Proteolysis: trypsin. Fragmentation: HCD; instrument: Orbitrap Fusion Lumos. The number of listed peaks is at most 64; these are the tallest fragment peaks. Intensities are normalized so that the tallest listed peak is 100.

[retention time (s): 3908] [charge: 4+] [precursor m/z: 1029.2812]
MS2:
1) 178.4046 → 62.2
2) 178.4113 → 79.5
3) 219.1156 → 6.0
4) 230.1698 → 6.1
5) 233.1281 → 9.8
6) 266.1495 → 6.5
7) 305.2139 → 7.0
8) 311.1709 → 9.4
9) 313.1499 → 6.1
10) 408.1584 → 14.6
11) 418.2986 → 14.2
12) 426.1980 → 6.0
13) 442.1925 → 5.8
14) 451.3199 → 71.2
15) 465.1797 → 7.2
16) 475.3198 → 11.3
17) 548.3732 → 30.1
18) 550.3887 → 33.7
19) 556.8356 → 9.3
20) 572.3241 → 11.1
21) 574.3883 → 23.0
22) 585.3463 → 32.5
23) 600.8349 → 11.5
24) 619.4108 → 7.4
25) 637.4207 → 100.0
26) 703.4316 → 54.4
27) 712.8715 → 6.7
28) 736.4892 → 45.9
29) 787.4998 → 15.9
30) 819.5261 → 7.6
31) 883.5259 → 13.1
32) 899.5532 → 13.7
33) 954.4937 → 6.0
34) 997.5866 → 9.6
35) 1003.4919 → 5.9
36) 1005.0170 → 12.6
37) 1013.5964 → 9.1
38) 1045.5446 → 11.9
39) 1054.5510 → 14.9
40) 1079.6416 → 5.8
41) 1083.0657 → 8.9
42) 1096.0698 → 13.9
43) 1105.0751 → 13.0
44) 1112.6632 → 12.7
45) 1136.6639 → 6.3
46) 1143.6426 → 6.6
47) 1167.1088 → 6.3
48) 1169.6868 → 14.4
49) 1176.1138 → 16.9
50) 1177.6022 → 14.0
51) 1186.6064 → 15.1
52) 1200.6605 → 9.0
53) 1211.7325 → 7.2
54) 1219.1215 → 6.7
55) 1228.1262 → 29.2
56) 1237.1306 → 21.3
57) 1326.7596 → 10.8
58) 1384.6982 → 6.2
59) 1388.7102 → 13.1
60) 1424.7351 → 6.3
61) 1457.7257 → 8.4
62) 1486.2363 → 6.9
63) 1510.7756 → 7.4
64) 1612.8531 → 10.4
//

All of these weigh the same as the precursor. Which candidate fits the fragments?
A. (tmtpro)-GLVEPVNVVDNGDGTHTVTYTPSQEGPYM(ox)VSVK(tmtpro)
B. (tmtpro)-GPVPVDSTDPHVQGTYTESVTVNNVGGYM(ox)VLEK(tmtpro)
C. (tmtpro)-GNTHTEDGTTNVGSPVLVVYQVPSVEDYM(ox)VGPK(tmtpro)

A.

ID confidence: 99%
Peak assignments:
305.21	cleaved tag
311.17	internal-PVN
313.15	internal-PSQ
408.16	internal-PYM(ox)
442.19	internal-PSQE
451.32	y(1)
465.18	internal-GPYM(ox)
475.32	b(2)
550.39	y(2)
572.32	y(7)^2
574.39	b(3)
600.83	y(8)^2
619.41	y(3)-H2O
637.42	y(3)
703.43	b(4)
736.49	y(4)
819.53	y(5)-CH4SO
883.53	y(5)
899.55	b(6)
954.49	b(16)^2
1005.02	b(17)^2
1013.60	b(7)
1045.54	b(18)-H2O^2
1054.55	b(18)^2
1079.64	y(7)-CH4SO
1096.07	b(19)-H2O^2
1105.08	b(19)^2
1112.66	b(8)
1136.66	y(8)-CH4SO
1143.64	y(7)
1177.60	b(20)-H2O^2
1186.61	b(20)^2
1200.66	y(8)
1211.73	b(9)
1228.13	b(21)-H2O^2
1237.13	b(21)^2
1326.76	b(10)
1384.70	b(24)-NH3^2
1457.73	b(25)^2
1486.24	b(26)^2
1612.85	b(13)